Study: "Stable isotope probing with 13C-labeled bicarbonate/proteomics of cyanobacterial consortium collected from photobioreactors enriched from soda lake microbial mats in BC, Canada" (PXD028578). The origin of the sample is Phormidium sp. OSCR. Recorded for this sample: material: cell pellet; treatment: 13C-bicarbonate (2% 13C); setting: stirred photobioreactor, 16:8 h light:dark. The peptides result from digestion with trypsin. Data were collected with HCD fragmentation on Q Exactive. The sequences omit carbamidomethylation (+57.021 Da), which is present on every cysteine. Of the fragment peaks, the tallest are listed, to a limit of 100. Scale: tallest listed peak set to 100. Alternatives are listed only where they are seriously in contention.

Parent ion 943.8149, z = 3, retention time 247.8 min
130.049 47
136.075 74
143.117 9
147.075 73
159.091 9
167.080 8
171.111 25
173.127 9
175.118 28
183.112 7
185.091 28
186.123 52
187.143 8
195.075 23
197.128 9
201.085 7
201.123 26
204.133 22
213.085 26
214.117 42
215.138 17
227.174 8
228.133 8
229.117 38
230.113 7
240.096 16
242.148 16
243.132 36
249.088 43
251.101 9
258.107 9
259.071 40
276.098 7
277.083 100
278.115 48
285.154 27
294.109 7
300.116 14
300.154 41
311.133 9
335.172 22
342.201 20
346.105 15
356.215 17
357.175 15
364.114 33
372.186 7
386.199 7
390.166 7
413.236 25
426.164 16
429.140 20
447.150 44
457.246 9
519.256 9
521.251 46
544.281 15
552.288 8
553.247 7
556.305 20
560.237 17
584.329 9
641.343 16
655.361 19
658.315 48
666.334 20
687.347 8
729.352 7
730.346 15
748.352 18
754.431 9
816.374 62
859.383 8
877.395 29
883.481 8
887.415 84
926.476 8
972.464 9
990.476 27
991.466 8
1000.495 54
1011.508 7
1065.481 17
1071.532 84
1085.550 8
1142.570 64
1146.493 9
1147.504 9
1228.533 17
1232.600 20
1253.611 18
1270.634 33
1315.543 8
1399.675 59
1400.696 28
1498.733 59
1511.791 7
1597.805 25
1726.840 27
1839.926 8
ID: M(+15.99)ESTLGLEIIEVVEQAAIASAHWMGK (99%)
Mods: oxidation on M1
Chemical formula: C124H201N31O40S2
Calculated mass: 2828.4089 Da
Precursor error: +5.0 ppm
Explained intensity: 66%
Measured neutral mass: 2828.423 Da
Residues whose order the peaks leave open: M1-E2, T4-L7, G25-K26
Peak annotations: b2 (277.083), y8 (887.415), y10 (1071.532), y11 (1142.570), y7 (816.374), y14 (1498.733), y13 (1399.675), y9 (1000.495), y2-H2O (186.123), y5 (658.315), y4 (521.251), b4-H2O (447.150), a2 (249.088), int. GLE (300.154), b2-H2O (259.071), int. EV (229.117), int. LE (243.132), b3 (364.114), y12 (1270.634), b8 (877.395), y16 (1726.840), b9 (990.476), int. EV-CO (201.123), b2-CH4SO (213.085), int. LG (171.111), int. LGLE (413.236), y15 (1597.805), y2 (204.133), y3 (335.172), int. IEV (342.201), b11 (1232.600), b7 (748.352), y12-NH3 (1253.611), int. LEI (356.215), int. TL (215.138), b5-H2O (560.237), int. EQ-H2O (240.096), b3-H2O (346.105), b7-H2O (730.346), int. VEQ (357.175), b3-CH4SO (300.116), b9-H2O (972.464), Imm-W (159.091), int. LG-CO (143.117), int. TL-H2O (197.128), int. EQ (258.107), y17 (1839.926), int. TL-CO (187.143), int. II (227.174), b8-H2O (859.383), b9-CH4SO (926.476), b10-H2O (1085.550), y6 (729.352), int. ASA (230.113)